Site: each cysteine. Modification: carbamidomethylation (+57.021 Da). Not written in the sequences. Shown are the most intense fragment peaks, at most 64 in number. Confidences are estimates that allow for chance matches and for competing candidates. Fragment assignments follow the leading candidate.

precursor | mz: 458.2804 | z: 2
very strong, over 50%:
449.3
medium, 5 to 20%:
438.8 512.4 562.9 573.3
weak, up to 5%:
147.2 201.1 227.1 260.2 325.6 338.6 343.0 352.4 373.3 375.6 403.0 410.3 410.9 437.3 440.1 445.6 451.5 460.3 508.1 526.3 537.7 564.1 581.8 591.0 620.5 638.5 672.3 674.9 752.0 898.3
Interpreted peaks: 260.2 = y2+ +LK, 573.3 = y5+ +ISL, 672.3 = y6+ +V, 343.0 = b3+ +QDV, 638.5 = b6-H2O+, 449.3 = precursor-H2O++
Plausible peptides:
* QDVISLLK	99%
Modified residues: none | Theoretical neutral mass: 914.5437 Da | Precursor mass error: +2.8 ppm | Share of listed intensity explained: 63% | Bond coverage: 3 of 7 | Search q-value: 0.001 | Protein: Ribonuclease J (rnj, A0A2T5IRA8) | Protein positions: 512-519 | Species: Trichococcus patagoniensis | Neutral mass: 914.546 Da | Order not shown by the fragments: Q1-D2, I4-L6, L7-K8

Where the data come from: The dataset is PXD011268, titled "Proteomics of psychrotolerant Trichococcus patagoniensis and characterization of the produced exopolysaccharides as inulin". The biological source of the sample is Trichococcus patagoniensis. The digesting enzyme was trypsin. Instrument: LTQ Orbitrap; fragmentation: CID. Fragments were measured at unit resolution, so match them within 0.5 m/z.